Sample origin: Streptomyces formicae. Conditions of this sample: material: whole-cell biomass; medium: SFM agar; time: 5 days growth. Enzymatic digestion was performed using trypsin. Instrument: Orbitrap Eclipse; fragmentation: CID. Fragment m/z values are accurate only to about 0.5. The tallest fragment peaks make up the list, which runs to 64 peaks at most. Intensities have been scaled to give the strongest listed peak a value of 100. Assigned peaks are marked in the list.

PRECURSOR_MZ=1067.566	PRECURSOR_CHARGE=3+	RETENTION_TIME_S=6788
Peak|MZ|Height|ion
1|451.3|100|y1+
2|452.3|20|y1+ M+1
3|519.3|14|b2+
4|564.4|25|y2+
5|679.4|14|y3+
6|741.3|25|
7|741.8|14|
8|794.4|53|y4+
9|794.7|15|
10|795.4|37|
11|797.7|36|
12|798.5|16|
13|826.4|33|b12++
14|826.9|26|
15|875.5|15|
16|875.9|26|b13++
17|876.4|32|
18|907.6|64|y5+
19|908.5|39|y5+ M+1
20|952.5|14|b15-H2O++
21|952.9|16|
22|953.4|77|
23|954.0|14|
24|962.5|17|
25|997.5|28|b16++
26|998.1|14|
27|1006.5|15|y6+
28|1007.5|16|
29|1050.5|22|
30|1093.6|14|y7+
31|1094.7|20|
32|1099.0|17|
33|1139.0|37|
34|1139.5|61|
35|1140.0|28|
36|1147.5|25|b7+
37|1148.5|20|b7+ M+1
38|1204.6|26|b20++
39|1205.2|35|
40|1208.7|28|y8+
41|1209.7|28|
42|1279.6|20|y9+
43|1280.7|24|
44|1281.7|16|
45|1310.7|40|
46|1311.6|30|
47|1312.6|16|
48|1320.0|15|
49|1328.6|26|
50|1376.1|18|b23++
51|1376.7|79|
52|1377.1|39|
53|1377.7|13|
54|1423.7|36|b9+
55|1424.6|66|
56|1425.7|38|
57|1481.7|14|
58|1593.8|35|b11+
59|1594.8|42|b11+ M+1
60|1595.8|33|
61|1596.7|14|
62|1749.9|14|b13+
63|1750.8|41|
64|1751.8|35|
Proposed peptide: (tmtpro)-DVPDETWYLGLGVTAADSVLDDLK(tmtpro)
Estimated probability: 0.99
Intensity explained: 38%
Bond coverage: 15 of 23
Protein match: Iron(III) dicitrate transport system, periplasmic iron-binding protein FecB (KY5_2361c, A0A291Q6N9)
Position in protein: 326-349
Species: Streptomyces formicae